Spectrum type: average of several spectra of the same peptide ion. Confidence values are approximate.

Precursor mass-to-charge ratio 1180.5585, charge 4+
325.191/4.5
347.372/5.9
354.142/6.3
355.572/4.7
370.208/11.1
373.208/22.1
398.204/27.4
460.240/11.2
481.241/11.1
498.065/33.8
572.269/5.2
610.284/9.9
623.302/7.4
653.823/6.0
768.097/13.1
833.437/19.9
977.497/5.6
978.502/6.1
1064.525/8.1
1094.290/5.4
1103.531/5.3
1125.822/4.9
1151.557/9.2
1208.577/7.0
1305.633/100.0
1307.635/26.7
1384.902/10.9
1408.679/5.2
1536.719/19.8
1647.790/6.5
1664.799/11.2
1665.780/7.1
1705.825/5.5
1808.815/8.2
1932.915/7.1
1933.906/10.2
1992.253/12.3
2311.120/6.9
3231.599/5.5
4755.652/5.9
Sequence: ISN[+0.9840]STSPTSFVAWGGGAGTTHLN[+0.9840]VQWQPSGGVTEPGSSGSPIYSPEK (about even)
Interpreted peaks:
1305.633  y13
398.204  internal-PSGGV
373.208  y3
833.437  y7
460.240  y4
1933.906  y20 iso1
1151.557  y11
1064.525  y10
623.302  y5
1932.915  y20
1208.577  y12
978.502  y9 iso1
977.497  y9

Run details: Sample origin: Escherichia coli. The spectra were recorded with HCD fragmentation.